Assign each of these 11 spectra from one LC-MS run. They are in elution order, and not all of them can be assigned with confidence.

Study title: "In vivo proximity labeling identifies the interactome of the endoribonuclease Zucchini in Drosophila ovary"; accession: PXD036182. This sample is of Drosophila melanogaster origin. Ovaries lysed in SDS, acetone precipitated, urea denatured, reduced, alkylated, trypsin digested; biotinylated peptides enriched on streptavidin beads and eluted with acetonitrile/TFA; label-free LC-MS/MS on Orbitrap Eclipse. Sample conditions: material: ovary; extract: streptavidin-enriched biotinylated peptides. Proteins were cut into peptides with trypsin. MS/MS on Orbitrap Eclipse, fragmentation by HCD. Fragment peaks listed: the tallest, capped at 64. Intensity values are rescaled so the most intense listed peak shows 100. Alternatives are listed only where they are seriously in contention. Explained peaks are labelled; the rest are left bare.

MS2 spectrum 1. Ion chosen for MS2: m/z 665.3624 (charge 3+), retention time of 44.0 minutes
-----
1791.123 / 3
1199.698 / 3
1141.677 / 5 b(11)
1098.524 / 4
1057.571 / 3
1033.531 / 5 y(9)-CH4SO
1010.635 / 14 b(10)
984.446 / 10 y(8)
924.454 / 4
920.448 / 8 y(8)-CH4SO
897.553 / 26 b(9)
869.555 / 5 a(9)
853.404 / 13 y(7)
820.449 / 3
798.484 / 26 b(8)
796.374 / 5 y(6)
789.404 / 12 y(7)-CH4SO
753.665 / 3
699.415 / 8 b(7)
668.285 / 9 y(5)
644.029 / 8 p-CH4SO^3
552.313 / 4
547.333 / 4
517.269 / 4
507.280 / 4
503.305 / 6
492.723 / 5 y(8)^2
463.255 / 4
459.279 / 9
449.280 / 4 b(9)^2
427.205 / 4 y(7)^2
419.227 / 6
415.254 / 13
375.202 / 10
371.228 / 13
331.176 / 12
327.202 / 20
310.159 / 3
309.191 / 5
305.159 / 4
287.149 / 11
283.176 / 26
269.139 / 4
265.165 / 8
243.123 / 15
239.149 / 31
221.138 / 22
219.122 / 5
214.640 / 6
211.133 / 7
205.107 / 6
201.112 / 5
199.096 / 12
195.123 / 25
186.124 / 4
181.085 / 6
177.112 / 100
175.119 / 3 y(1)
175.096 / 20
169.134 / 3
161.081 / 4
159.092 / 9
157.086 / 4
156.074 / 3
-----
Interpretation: TSLRGLAVVLMGKNTM(+15.99)MR
Chance of being right: 0.45
Alternative assignments: TSLRGLAVVLMGKNTMM(+15.99)R [0.45]
The site of the modification is ambiguous.
Protein: Large ribosomal subunit protein uL10 (RpLP0, P19889)

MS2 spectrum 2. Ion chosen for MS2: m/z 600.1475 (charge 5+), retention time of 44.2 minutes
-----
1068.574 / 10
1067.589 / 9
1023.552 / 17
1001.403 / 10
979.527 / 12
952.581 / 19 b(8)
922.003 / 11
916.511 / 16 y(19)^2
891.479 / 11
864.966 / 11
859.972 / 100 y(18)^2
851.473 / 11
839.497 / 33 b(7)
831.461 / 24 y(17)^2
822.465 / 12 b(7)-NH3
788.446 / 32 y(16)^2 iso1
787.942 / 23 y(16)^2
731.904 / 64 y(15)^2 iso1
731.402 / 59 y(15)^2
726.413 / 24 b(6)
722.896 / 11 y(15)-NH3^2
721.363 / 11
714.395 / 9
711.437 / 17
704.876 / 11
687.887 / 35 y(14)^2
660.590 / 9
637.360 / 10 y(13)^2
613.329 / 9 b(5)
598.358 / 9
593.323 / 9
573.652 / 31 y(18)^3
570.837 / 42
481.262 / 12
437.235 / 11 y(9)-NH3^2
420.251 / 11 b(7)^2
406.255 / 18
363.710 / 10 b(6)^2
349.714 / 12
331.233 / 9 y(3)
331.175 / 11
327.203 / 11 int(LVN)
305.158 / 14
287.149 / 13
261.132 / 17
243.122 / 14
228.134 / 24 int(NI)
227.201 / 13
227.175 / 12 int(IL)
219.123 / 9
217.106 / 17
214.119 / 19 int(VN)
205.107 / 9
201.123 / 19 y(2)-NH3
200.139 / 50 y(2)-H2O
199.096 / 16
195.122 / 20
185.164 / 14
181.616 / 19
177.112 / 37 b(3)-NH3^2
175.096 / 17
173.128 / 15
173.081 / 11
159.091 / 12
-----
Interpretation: LQKNEILLVNIGSLSTGGRISATKGDLAK
Chance of being right: 0.90
Alternative assignments: n/a
Elemental formula: C130H230N38O42; Error: -0.6 ppm; Matched intensity: 59%; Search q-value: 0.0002; Protein: Eukaryotic translation initiation factor 2 subunit 3 (eIF2gamma, Q24208)

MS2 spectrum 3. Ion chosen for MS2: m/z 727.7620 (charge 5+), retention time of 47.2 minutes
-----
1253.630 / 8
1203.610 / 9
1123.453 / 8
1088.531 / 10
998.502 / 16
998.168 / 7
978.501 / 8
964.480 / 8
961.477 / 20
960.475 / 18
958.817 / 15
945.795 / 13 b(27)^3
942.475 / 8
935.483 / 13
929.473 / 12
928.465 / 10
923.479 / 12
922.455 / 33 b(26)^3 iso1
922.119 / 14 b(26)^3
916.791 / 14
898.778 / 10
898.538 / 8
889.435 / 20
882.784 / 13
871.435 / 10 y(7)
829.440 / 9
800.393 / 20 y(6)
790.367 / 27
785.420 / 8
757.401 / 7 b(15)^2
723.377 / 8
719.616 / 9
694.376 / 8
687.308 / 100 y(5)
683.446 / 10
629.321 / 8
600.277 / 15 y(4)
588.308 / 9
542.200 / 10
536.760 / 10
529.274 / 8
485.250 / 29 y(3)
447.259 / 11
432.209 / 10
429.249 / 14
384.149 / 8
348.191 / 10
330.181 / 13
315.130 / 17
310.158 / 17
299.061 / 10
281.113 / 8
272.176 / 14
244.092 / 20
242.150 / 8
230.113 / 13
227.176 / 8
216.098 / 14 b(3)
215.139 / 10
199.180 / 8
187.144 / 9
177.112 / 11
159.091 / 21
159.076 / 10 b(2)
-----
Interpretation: ASGNTTVETRQALALKAFTHTATYDDAISDYFR
Chance of being right: 0.90
Alternative assignments: n/a
Elemental formula: C159H244N44O54; Error: +1.0 ppm; Matched intensity: 30%; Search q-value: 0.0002; Protein: Bifunctional purine biosynthesis protein ATIC (BEST:GH11240, Q9VC18)

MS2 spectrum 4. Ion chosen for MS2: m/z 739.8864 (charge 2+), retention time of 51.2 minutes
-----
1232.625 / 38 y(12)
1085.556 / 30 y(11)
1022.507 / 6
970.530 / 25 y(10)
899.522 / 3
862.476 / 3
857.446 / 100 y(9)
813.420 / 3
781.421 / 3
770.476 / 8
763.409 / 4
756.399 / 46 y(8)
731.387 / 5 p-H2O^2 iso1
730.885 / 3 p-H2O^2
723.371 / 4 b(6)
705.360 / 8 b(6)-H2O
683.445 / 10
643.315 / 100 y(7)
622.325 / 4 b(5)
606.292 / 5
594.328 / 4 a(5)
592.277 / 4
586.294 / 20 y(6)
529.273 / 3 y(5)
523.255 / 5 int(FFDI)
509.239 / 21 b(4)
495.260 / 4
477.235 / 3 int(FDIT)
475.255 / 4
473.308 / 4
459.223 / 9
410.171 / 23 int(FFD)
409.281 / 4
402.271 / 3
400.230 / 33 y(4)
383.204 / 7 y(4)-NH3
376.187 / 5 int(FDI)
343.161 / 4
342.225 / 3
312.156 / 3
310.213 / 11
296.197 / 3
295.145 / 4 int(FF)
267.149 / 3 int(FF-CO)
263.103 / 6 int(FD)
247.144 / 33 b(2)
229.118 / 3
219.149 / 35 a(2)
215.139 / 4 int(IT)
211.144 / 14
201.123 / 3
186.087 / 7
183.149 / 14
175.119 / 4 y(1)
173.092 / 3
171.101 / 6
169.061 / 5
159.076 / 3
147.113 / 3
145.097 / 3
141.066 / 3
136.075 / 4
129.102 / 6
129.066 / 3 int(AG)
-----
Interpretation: VFFDITIGGEPAGR
Chance of being right: 0.99
Alternative assignments: n/a
Elemental formula: C68H103N17O20; Error: +1.2 ppm; Matched intensity: 76%; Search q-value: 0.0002; Protein: Peptidyl-prolyl cis-trans isomerase (Dmel\CG2852, Q9W227)
Looks chimeric with: LDNLC(+57.02)VIFDVNR [z=2] - b(2) 229.118, b(3) 343.161, y(6) 763.409, y(7) 862.476, y(8) 1022.507

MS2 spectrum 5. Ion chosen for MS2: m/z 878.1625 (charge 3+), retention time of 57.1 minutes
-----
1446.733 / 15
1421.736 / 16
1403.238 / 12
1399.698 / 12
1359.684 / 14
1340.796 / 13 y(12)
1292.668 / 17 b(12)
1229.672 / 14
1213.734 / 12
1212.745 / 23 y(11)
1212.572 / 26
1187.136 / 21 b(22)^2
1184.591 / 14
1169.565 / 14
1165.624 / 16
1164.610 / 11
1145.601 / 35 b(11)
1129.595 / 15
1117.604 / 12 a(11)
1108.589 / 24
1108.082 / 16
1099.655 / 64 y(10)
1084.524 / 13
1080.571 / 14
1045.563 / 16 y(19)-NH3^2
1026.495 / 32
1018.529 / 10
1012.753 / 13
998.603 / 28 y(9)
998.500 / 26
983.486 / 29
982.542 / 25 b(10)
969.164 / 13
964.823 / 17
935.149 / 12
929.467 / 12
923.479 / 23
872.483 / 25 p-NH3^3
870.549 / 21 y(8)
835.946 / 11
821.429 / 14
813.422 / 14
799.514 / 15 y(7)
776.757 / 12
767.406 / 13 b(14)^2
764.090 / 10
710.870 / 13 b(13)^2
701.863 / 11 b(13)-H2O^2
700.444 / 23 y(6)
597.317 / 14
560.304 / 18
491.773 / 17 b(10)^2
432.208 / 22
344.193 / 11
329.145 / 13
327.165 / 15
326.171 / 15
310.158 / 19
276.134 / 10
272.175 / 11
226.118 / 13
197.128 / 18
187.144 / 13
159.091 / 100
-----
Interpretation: QAGLRQSLGAYFQLTQAVRLGNLK
Chance of being right: 0.90
Alternative assignments: n/a
Elemental formula: C117H194N36O33; Error: +1.8 ppm; Matched intensity: 33%; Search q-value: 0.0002; Protein: Probable 26S proteasome non-ATPase regulatory subunit 3 (Rpn3, P25161)

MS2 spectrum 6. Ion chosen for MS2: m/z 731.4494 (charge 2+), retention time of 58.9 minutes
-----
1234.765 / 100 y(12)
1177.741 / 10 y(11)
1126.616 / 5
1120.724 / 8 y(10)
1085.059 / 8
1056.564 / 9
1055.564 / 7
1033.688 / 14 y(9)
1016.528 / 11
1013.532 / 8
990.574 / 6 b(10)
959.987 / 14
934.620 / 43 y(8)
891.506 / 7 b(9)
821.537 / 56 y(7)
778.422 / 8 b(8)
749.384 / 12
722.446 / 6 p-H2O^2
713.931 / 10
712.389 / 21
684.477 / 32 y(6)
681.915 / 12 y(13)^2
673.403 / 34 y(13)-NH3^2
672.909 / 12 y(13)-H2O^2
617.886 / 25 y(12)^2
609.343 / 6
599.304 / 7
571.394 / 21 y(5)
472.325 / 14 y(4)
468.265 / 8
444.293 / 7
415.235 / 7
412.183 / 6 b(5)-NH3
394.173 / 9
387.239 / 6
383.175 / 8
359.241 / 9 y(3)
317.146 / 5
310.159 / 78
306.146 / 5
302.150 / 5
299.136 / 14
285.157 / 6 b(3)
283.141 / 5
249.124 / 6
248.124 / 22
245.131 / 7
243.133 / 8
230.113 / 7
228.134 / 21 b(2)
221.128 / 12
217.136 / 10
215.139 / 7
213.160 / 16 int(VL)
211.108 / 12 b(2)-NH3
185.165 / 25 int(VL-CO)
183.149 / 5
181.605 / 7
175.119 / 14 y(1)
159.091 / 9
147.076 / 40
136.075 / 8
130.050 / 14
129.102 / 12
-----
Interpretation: VQGGSVLHLVLALR
Chance of being right: 0.99
Alternative assignments: n/a
Elemental formula: C66H116N20O17; Error: +1.0 ppm; Matched intensity: 53%; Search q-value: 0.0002; Protein: Ubiquitin-like protein NEDD8 (Nedd8, Q9VJ33)

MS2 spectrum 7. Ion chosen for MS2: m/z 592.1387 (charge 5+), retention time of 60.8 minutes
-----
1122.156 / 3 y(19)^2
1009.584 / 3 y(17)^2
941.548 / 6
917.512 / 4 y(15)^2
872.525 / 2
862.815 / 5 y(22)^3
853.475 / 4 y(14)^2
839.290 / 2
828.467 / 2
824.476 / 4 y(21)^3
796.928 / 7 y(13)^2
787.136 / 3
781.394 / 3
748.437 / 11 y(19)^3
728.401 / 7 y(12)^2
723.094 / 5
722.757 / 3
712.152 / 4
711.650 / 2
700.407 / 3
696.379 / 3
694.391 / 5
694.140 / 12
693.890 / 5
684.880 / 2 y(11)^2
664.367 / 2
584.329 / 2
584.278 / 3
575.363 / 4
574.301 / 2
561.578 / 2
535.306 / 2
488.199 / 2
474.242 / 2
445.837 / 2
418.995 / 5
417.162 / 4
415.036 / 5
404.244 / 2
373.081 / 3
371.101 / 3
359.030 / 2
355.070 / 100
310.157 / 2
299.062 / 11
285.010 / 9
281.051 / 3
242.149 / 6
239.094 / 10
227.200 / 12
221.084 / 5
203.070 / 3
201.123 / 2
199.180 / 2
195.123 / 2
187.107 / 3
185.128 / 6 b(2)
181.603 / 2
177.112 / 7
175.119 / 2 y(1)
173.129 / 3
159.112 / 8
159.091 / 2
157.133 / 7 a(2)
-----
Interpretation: LASVDDIPKALKLHSTELFSRFITVR
Chance of being right: 0.90
Alternative assignments: n/a
Elemental formula: C135H222N36O38; Error: +0.9 ppm; Matched intensity: 18%; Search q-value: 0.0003; Protein: DNA-binding protein modulo (mod, P13469)

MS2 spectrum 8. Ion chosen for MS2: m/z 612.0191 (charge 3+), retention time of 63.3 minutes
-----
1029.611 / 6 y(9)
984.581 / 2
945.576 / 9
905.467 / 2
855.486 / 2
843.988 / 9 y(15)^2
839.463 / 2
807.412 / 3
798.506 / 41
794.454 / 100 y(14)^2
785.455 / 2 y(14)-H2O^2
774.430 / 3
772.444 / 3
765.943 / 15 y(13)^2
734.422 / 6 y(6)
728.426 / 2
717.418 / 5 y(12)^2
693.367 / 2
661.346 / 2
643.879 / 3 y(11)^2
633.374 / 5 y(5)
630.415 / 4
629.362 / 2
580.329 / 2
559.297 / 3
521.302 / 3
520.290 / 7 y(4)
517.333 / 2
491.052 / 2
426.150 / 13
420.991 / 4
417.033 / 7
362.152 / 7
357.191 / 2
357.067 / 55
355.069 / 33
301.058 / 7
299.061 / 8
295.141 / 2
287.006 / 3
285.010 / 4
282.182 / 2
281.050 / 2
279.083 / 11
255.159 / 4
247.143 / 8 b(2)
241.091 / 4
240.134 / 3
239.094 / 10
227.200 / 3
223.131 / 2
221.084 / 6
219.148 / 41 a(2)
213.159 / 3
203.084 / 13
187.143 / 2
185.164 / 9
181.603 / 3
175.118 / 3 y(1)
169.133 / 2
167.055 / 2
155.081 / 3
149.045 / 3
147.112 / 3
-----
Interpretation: FVGPFTRPVVTIMTLR
Chance of being right: 0.99
Alternative assignments: n/a
Elemental formula: C86H140N22O20S; Error: +1.1 ppm; Matched intensity: 39%; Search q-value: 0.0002; Protein: LD30122p (Vap33, Q9W4N8)

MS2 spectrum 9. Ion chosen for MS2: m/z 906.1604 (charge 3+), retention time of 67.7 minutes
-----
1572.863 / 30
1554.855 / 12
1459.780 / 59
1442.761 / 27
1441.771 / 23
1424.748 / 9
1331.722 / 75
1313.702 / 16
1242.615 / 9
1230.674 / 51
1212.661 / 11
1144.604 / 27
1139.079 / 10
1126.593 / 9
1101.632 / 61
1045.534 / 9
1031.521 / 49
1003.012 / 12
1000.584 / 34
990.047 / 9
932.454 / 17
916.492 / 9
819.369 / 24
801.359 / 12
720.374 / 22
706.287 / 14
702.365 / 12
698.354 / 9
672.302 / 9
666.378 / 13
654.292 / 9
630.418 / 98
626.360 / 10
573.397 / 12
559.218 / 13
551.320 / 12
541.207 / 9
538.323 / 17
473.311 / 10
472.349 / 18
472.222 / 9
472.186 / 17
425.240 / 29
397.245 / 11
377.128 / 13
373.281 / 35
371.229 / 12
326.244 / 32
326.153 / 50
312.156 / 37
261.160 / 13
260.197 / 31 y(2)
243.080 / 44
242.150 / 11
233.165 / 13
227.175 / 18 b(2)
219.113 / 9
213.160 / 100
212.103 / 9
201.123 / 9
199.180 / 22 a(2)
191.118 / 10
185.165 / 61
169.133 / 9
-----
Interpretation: LLLTEQALGVLSNMKVYDQQPDLK
Chance of being right: 0.60
Alternative assignments: n/a

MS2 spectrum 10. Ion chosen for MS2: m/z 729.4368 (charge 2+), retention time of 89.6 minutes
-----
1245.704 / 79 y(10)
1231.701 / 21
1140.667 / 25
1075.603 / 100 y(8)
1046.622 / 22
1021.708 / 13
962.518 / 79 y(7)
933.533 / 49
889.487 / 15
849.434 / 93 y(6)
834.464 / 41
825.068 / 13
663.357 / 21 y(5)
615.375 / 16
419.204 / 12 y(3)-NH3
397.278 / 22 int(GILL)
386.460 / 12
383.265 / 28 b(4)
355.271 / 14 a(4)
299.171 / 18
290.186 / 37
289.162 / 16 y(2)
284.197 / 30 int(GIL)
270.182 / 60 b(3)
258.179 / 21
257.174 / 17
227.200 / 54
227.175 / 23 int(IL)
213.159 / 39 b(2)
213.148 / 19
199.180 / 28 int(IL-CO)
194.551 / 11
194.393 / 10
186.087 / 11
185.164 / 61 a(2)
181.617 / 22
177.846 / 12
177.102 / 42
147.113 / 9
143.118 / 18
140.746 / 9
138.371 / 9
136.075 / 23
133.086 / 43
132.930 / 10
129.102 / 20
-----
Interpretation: IVGILLWNLFNR
Chance of being right: 0.99
Alternative assignments: n/a
Elemental formula: C71H112N18O15; Error: +2.5 ppm; Matched intensity: 52%; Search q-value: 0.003

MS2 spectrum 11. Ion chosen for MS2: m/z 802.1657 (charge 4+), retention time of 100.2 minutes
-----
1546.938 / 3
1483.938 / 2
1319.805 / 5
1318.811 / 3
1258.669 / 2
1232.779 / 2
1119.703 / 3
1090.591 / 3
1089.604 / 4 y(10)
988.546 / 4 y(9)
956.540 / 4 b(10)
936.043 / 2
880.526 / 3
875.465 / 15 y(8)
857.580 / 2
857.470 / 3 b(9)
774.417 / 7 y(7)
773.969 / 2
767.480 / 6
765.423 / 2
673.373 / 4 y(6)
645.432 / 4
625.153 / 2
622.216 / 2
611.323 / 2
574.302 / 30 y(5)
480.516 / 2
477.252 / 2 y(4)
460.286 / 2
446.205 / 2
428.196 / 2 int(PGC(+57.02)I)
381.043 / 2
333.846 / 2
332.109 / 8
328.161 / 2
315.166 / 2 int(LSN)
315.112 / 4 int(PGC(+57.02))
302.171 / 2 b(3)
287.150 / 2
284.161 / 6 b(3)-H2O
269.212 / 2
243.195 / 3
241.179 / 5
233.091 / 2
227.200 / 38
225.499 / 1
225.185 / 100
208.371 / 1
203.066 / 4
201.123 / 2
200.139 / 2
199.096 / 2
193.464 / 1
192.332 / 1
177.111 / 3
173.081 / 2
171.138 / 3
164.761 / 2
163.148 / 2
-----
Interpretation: STLLSNLAGVYSEVAAYEFTTLTTVPGC(+57.02)IK
Chance of being right: 0.90
Alternative assignments: n/a
Elemental formula: C144H229N33O47S; Error: +2.3 ppm; Matched intensity: 26%; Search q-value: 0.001; Protein: Guanylate binding protein 128up (128up, P32234)